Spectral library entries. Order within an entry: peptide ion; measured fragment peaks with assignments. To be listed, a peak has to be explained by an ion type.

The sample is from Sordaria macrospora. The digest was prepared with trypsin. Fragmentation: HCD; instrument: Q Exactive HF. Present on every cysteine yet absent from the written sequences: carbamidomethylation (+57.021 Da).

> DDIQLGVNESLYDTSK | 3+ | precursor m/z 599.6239
<peaks>
129.10 (7344) y1-18;
130.09 (2013) y1-17;
136.08 (6978) Imm-Y;
147.11 (3960) y1;
157.10 (748) int GV;
171.11 (532) int LG;
173.13 (2732) int SL-28;
199.07 (901) int ES-18;
201.12 (2457) int SL;
203.07 (1181) a2;
214.16 (1927) int IQ-28;
216.10 (1021) int NE-28;
217.08 (988) int ES;
226.08 (2258) int NE-18;
231.06 (3438) b2;
234.15 (3738) y2;
242.15 (3259) int IQ;
244.09 (3401) int NE;
279.10 (1205) int YD;
298.14 (1161) y5-18^2+;
313.11 (1039) int NES-18;
316.15 (2124) a3;
331.13 (545) int NES;
335.19 (6592) y3;
344.14 (4233) b3;
392.18 (592) int LYD;
444.21 (562) a4;
450.22 (5332) y4;
472.20 (2153) b4;
585.28 (660) b5;
595.28 (591) y5-18;
613.28 (10000) y5;
642.31 (1917) b6;
726.37 (5122) y6;
813.40 (8320) y7;
924.42 (595) y8-18;
942.44 (718) y8;
1056.47 (2485) y9
</peaks>
Probability: 99%

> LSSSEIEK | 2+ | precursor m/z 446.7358
<peaks>
84.08 (298) Imm-K-17;
86.10 (10000) Imm-L/I;
129.10 (561) y1-18;
130.09 (181) y1-17;
147.11 (685) y1;
173.13 (2048) a2;
175.07 (154) int SS;
183.11 (155) b2-18;
201.12 (854) b2;
217.08 (225) int SE;
243.14 (196) int EI;
258.15 (906) y2-18;
276.16 (1022) y2;
286.10 (314) int SSE-18;
304.12 (330) int SSE;
389.24 (717) y3;
391.15 (331) int SSSE;
605.32 (196) y5;
692.35 (1100) y6;
779.38 (1709) y7
</peaks>
Probability: 99%

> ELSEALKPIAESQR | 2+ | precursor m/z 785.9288
<peaks>
175.12 (605) y1;
185.13 (230) int AL;
199.07 (325) int SE-18;
201.09 (273) int EA;
215.14 (1666) a2;
217.08 (837) int SE;
225.12 (205) b2-18;
242.19 (510) int LK;
243.13 (792) b2;
270.11 (204) int SEA-18;
288.12 (2125) int SEA;
312.16 (736) b3-18;
314.17 (266) int EAL;
330.17 (506) b3;
390.21 (520) y3;
401.20 (622) int LSEA;
441.20 (862) b4-18;
502.25 (204) a5;
512.24 (1410) b5-18;
519.25 (172) y4;
530.25 (1305) b5;
590.29 (525) y5;
664.86 (189) y12^2+;
703.37 (235) y6;
776.91 (144) prec-18^2+;
800.43 (10000) y7;
928.52 (2727) y8;
1041.61 (1497) y9;
1112.63 (1121) y10;
1328.70 (568) y12
</peaks>
Probability: 99%